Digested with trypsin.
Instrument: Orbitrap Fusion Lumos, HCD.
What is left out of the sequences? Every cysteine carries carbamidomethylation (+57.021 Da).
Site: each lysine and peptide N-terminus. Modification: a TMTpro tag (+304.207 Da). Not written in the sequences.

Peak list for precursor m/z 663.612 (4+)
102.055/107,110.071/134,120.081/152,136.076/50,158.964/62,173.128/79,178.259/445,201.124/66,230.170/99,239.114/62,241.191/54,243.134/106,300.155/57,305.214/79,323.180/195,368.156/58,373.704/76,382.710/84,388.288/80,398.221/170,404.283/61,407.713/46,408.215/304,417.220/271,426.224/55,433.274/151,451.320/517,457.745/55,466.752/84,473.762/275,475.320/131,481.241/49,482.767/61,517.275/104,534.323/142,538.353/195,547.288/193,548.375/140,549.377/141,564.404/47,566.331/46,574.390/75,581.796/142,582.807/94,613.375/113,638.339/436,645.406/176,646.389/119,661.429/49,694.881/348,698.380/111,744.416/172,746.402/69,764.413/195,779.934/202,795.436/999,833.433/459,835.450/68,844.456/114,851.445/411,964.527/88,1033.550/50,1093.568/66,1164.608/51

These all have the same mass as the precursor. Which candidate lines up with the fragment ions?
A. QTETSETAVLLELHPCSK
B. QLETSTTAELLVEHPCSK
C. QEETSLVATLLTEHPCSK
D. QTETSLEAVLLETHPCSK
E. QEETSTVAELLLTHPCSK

D (QTETSLEAVLLETHPCSK). Per candidate, the matched b and y ions number 10 for A, 9 for B, 10 for C, 21 for D and 9 for E.

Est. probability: 0.99
Peaks accounted for:
  795.44 y4
  451.32 y1
  833.43 b5-18
  638.34 y8^2
  851.45 b5
  694.88 y9^2
  779.93 y11^2
  538.35 y2
  764.41 b4
  744.42 y10^2
  398.22 y4^2
  433.27 b1
  534.32 b2
  581.80 y7^2
  110.07 imm. H
  844.46 y12^2
  698.38 y3
  102.06 imm. E
  243.13 internal LE
  517.28 y6^2
  964.53 b6
  466.75 y5^2
  173.13 internal SL-28
  305.21 tag ion
  746.40 b4-18
  835.45 y12-18^2
  201.12 internal SL
  1093.57 b7
  239.11 internal TH
  368.16 internal ETH
  300.16 internal EAV
  457.75 y5-18^2
  1164.61 b8
  1033.55 y6
  481.24 internal LETH